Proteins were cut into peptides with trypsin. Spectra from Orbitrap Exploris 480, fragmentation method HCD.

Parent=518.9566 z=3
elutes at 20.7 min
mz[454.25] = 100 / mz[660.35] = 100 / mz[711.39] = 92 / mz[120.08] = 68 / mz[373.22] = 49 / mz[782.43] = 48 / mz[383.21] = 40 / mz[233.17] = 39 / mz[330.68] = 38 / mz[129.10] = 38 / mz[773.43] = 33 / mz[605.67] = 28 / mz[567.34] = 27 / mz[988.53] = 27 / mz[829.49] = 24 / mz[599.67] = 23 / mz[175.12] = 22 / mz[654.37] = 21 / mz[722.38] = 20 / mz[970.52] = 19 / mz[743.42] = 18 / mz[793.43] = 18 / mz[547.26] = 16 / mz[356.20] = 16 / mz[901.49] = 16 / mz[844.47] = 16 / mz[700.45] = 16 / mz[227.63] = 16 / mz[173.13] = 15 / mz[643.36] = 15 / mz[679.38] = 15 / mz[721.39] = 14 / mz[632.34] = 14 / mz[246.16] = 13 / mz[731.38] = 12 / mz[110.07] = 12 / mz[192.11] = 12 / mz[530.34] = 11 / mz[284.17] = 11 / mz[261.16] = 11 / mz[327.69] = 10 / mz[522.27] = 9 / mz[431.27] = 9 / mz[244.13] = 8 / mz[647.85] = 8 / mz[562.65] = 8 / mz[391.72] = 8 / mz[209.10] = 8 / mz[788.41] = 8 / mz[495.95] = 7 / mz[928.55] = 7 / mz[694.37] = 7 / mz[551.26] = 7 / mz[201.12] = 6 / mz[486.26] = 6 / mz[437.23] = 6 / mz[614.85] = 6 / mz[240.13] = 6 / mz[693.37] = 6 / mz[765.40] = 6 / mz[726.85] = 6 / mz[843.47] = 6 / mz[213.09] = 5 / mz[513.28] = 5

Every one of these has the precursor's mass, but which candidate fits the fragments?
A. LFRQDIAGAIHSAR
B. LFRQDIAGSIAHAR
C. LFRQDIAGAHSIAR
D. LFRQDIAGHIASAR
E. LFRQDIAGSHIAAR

B, i.e. LFRQDIAGSIAHAR. Matched b and y ions: 16 for A, 23 for B, 16 for C, 16 for D and 19 for E.

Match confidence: very strong
Peak identities: y4 454.25, b5 660.35, y7 711.39, imm F 120.08, y8 782.43, y3 383.21, a2 233.17, b5++ 330.68, b6 773.43, y5 567.34, b9 988.53, y1 175.12, y6 654.37, b9-H2O 970.52, internal-FRQD 547.26, y7++ 356.20, b8 901.49, b7 844.47, y4++ 227.63, internal-SI-CO 173.13, y13++ 721.39, y2 246.16, imm H 110.07, y3++ 192.11, y5++ 284.17, b2 261.16, y6++ 327.69, y12++ 647.85, y8++ 391.72, internal-AH 209.10, internal-SI 201.12, y4-NH3 437.23, y7-H2O 693.37, y8-NH3 765.40, prec-NH3+++ 513.28